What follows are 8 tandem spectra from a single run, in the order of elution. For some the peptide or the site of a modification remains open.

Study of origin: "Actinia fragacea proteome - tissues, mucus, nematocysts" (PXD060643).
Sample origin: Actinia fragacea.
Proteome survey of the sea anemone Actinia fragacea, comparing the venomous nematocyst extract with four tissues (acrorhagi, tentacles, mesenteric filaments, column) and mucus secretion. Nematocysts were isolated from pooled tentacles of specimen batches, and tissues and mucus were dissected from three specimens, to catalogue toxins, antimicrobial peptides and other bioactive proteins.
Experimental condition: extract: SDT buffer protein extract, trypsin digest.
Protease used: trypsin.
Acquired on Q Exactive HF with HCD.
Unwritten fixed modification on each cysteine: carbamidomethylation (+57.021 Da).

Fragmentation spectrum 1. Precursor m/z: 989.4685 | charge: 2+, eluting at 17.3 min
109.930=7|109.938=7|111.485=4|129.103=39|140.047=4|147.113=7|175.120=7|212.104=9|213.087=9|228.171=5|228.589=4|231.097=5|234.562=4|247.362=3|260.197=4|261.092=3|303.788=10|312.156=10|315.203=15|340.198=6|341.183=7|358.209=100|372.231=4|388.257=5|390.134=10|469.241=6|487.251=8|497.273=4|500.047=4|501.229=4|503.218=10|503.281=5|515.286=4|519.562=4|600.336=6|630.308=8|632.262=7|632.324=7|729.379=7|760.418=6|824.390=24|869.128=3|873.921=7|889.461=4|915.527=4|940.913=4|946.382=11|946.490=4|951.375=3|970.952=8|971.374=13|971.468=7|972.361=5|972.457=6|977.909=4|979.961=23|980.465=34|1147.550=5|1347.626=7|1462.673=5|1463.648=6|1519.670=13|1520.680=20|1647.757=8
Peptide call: ETVKGDAEEEEKEDQLK isolated at M+1 (confidence 99%)
Theoretical neutral mass: 1975.9222 Da; Bond coverage: 13 of 16; Source protein: Translocon-associated protein subunit alpha (LOC116305411, A0A6P8IVP0); Position in protein: 82-98; Order not shown by the fragments: E1-T2, A7-E8
Peak labels: 129.10 y1-H2O; 147.11 y1; 213.09 b2-H2O; 231.10 b2; 260.20 y2; 312.16 b3-H2O; 388.26 y3; 497.27 b5-H2O; 501.23 int KEDQ; 503.28 y4; 515.29 b5; 630.31 b6; 632.32 y5; 760.42 y6; 824.39 y14++; 873.92 y15++; 889.46 y7; 979.96 p-H2O++; 980.47 p-NH3++; 1147.55 y9; 1347.63 y11; 1519.67 y13; 1520.68 y13 13C; 1647.76 y14

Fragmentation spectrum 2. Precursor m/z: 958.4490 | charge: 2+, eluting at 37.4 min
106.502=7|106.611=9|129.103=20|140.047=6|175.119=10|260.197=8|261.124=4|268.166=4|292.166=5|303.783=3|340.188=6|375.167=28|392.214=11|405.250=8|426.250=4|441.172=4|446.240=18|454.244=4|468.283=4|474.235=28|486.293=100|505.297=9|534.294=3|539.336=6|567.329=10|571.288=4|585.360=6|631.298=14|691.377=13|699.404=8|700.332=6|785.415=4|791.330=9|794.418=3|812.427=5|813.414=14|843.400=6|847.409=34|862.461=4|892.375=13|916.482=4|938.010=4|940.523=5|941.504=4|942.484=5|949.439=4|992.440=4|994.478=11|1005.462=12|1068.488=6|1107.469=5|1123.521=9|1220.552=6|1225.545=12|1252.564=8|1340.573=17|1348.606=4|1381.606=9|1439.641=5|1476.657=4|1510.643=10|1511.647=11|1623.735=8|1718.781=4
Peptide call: KYIEEEEFPGSMTAQR isolated at M+1 (confidence 99%)
Theoretical neutral mass: 1913.8829 Da; Bond coverage: 8 of 15; Source protein: Uncharacterized protein LOC116287130 isoform X1 (LOC116287130, A0A6P8HAV6); Position in protein: 720-735; Order not shown by the fragments: K1-Y2, P9-Q15
Peak labels: 175.12 y1; 292.17 b2; 405.25 b3; 534.29 b4; 847.41 y8; 949.44 p-NH3++; 994.48 y9; 1068.49 b8; 1123.52 y10; 1252.56 y11; 1381.61 y12; 1510.64 y13; 1511.65 y13 13C; 1623.74 y14

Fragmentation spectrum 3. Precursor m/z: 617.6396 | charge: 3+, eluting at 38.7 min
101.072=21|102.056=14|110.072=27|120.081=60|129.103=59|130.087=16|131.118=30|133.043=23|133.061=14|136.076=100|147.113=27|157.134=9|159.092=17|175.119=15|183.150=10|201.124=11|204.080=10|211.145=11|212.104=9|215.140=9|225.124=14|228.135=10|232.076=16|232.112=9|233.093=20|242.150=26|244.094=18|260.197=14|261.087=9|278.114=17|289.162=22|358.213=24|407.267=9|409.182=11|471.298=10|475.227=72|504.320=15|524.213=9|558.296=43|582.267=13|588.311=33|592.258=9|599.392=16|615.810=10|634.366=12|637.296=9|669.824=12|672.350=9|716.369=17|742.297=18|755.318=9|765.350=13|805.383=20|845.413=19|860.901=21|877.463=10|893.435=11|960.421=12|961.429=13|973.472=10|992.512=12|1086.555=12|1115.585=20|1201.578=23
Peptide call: LQGDVHDLQEQLGEGGR (confidence 99%)
Theoretical neutral mass: 1849.8919 Da; Bond coverage: 11 of 16; Source protein: Myosin heavy chain, striated muscle-like isoform X1 (LOC116299520, A0A6P8IE54); Position in protein: 1495-1511; Order not shown by the fragments: L1-Q2, G3-V5, G13-E14
Peak labels: 101.07 Q immonium; 102.06 E immonium; 110.07 H immonium; 175.12 y1; 225.12 b2-NH3; 242.15 b2; 244.09 int GEG; 289.16 y3; 409.18 int GDVH; 475.23 y5; 588.31 y6; 669.82 y12++; 716.37 y7; 765.35 b7; 805.38 y15++; 845.41 y8; 860.90 y16-NH3++; 973.47 y9; 1086.56 y10; 1201.58 y11

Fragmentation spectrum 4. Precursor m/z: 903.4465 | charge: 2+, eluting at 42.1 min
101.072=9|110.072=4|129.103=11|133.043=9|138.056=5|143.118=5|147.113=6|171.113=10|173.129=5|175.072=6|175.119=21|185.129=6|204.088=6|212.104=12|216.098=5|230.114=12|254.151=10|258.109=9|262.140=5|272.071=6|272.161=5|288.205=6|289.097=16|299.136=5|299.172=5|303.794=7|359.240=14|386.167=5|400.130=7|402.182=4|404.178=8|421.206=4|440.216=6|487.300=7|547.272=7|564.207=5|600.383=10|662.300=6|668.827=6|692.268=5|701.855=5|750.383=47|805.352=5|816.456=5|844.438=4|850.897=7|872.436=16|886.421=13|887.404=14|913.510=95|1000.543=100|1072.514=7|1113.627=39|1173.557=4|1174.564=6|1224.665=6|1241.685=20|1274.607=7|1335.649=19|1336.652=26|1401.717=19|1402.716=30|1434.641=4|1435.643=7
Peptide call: SSTQCQLSPSEIQAIR isolated at M+1 (confidence 99%)
Theoretical neutral mass: 1803.8785 Da; Bond coverage: 12 of 15; Source protein: Nucleolar protein 4-like isoform X1 (LOC116288926, A0A6P8HGE1); Position in protein: 662-677; Order not shown by the fragments: T3-Q4, S10-E11
Peak labels: 101.07 Q immonium; 133.04 C(cam) immonium; 175.07 b2; 175.12 y1; 185.13 int AI; 212.10 int TQ-H2O; 230.11 int TQ; 258.11 b3-H2O; 288.21 y2; 289.10 int QC; 359.24 y3; 386.17 b4-H2O; 402.18 int CQL; 404.18 b4; 487.30 y4; 564.21 b5; 600.38 y5; 692.27 b6; 805.35 b7; 816.46 y7; 913.51 y8; 1000.54 y9; 1113.63 y10; 1224.67 y11-NH3; 1241.69 y11; 1401.72 y12; 1402.72 y12 13C

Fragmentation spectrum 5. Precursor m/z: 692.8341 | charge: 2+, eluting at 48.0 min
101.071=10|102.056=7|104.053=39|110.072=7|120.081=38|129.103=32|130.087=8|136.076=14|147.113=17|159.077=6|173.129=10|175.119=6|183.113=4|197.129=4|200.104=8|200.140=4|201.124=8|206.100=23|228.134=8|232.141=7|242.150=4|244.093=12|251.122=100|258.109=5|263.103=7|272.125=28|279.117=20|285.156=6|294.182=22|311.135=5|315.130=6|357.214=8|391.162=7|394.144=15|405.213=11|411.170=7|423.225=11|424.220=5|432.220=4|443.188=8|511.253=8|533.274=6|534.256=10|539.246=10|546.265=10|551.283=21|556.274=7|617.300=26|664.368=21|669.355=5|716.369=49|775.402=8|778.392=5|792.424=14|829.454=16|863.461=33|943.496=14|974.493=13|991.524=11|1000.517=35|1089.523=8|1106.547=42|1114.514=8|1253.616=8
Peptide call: MFDQAQIQEFK (confidence 99%)
Theoretical neutral mass: 1383.6493 Da; Bond coverage: 10 of 10; Order not shown by the fragments: none
Peak labels: 101.07 Q immonium; 102.06 E immonium; 104.05 M immonium; 120.08 F immonium; 129.10 y1-H2O; 130.09 y1-NH3; 147.11 y1; 200.10 int QA; 242.15 int QI; 244.09 int DQ; 251.12 a2; 258.11 int QE; 263.10 int FD; 279.12 b2; 294.18 y2; 315.13 int DQA; 391.16 int FDQ; 394.14 b3; 405.21 y3-H2O; 423.23 y3; 443.19 int DQAQ; 533.27 y4-H2O; 534.26 y4-NH3; 551.28 y4; 664.37 y5; 775.40 y6-NH3; 792.42 y6; 863.46 y7; 974.49 y8-NH3; 991.52 y8; 1089.52 y9-NH3; 1106.55 y9; 1253.62 y10

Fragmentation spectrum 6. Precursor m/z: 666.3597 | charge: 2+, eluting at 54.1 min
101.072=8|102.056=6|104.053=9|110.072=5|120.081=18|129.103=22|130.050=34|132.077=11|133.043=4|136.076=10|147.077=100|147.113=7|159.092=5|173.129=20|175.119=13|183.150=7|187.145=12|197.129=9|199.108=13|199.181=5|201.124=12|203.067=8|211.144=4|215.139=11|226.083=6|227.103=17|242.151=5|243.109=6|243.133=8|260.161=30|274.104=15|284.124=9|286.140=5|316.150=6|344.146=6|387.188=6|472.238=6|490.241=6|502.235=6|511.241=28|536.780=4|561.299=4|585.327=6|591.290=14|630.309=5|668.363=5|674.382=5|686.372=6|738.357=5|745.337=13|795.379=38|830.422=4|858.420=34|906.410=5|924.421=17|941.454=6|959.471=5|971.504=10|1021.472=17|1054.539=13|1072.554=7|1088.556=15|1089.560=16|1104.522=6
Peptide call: SDALKDDIITLQ (confidence 99%)
Theoretical neutral mass: 1330.6980 Da; Bond coverage: 9 of 11; Source protein: Major antigen-like (LOC116302485, A0A6P8ILG1); Position in protein: 2597-2608; Order not shown by the fragments: S1-D2, K5-D6
Peak labels: 101.07 Q immonium; 130.05 y1-NH3; 147.08 y1; 203.07 b2; 242.15 y2-H2O; 243.13 y2-NH3; 260.16 y2; 274.10 b3; 344.15 int DDI; 387.19 b4; 472.24 int LKDD; 536.78 b10++; 630.31 b6; 745.34 b7; 830.42 a8; 858.42 b8; 971.50 b9; 1054.54 b10-H2O; 1072.55 b10

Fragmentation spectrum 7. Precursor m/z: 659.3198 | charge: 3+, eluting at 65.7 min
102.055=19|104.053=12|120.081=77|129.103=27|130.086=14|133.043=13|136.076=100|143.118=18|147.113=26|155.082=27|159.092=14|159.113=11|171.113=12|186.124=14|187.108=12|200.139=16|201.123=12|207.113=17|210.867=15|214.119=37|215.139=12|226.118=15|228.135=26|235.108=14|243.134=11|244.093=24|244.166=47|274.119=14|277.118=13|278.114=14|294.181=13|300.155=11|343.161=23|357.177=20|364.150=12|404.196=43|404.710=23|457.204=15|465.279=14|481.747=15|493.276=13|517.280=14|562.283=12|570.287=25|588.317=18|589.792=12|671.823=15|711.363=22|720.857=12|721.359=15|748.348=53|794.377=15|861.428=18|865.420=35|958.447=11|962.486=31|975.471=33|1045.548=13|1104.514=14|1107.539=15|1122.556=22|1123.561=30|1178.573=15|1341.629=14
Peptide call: SGYN(deam)IVYAELADFDKNR (confidence 70%)
Peak labels: 102.06 E immonium; 120.08 F immonium; 136.08 Y immonium; 300.16 int LAD; 364.15 int YAE; 589.79 y10++; 720.86 y12++; 721.36 y12++ 13C; 794.38 y6; 865.42 y7; 1107.54 y9; 1178.57 y10; 1341.63 y11

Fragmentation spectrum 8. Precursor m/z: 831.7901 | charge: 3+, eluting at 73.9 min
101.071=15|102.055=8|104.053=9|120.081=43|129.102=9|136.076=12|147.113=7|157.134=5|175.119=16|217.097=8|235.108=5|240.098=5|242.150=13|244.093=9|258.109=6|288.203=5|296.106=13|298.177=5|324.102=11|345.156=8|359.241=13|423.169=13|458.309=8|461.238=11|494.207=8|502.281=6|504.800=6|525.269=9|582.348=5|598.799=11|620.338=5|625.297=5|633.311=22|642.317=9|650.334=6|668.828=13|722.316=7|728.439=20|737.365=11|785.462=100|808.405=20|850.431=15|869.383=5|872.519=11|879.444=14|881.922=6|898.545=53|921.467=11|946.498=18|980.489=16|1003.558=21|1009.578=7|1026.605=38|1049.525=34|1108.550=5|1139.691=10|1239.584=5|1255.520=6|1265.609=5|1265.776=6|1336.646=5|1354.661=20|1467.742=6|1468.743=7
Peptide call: LPSPGPATEAQFSAIQLGGNVVALR (confidence 98%)
Theoretical neutral mass: 2492.3387 Da; Bond coverage: 14 of 24; Source protein: Uncharacterized protein LOC116303199 (LOC116303199, A0A6P8IQL5); Position in protein: 522-546; Order not shown by the fragments: L1-S3, P4-A7, T8-E9, F12-A14, G19-V21
Peak labels: 101.07 Q immonium; 102.06 E immonium; 120.08 F immonium; 175.12 y1; 217.10 int FS-H2O; 235.11 int FS; 242.15 int IQ; 288.20 y2; 298.18 b3; 359.24 y3; 458.31 y4; 620.34 b7; 728.44 y7; 785.46 y8; 850.43 b9; 898.55 y9; 921.47 b10; 1009.58 y10-NH3; 1026.61 y10; 1049.53 b11; 1139.69 y11; 1265.61 b13-H2O; 1336.65 b14-H2O; 1354.66 b14; 1467.74 b15; 1468.74 b15 13C